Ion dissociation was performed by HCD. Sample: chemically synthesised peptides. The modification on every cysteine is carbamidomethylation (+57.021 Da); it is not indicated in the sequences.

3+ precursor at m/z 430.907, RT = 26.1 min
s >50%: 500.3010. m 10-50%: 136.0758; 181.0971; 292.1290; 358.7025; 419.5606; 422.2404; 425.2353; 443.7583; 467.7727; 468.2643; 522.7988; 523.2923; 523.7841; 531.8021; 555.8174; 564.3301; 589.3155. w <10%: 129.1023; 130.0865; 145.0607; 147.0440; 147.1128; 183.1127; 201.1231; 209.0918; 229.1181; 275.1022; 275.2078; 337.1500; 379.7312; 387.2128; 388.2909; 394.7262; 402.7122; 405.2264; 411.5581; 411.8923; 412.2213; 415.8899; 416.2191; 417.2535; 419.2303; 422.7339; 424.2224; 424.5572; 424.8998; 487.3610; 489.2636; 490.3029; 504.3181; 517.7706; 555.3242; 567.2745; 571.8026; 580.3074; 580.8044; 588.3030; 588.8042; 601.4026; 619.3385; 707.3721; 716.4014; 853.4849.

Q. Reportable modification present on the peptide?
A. None to report.

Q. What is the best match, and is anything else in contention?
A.
#1 LDQTTMNVIKK | very strong

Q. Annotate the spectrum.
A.
| m/z | ion |
|---|---|
| 129.1023 | y1-H2O |
| 130.0865 | y1-NH3 |
| 147.1128 | y1 |
| 201.1231 | a2 |
| 229.1181 | b2 |
| 275.2078 | y2 |
| 388.2909 | y3 |
| 417.2535 | y7²⁺ |
| 424.8998 | p-H2O³⁺ |
| 425.2353 | p-NH3³⁺ |
| 467.7727 | y8²⁺ |
| 487.3610 | y4 |
| 522.7988 | y9-H2O²⁺ |
| 523.2923 | y9-NH3²⁺ |
| 531.8021 | y9²⁺ |
| 580.3074 | y10-H2O²⁺ |
| 580.8044 | y10-NH3²⁺ |
| 589.3155 | y10²⁺ |
| 601.4026 | y5 |

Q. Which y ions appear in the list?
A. y1, y2, y3, y4, y5, y7, y8, y9 and y10.